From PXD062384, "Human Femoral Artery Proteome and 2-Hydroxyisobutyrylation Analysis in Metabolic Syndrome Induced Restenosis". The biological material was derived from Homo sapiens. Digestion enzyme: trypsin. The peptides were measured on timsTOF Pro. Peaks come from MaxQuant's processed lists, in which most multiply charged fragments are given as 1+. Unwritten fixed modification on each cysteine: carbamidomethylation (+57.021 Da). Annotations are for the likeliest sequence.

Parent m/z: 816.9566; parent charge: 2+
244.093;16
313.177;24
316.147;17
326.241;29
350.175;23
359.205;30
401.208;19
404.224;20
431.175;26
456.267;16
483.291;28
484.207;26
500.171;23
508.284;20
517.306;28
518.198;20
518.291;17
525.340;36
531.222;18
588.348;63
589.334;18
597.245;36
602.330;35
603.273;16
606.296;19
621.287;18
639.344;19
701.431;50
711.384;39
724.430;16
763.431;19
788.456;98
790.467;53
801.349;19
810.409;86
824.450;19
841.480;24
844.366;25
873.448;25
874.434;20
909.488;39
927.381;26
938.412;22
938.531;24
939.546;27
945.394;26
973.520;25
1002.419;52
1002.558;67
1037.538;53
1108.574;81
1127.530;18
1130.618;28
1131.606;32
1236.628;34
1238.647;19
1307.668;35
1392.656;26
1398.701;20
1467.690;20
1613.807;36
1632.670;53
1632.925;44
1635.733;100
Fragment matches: y7 = 810.409; y10 = 1108.574; y9 = 1037.538; y8 = 909.488; b5 = 525.340; y12 = 1307.668; y11 = 1236.628; b3 = 326.241; y4 = 508.284; b7 = 724.430
Top hit: LVIAQAQVSNTGLYR
Confidence in the match: 0.99
Other possibilities: -
Elemental formula: C72H121N21O22
Calculated monoisotopic mass: 1631.8995 Da
Mass error: -0.5 ppm
Explained intensity: 21%
Bonds covered: 7 of 14
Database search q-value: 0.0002
From protein: Hemicentin-1 (HMCN1, Q96RW7)
Residues: 1790-1804
Protein's organism: Homo sapiens
Measured neutral mass: 1631.899 Da
Stretches of unproven order: L1-I3, S9-T11, G12-R15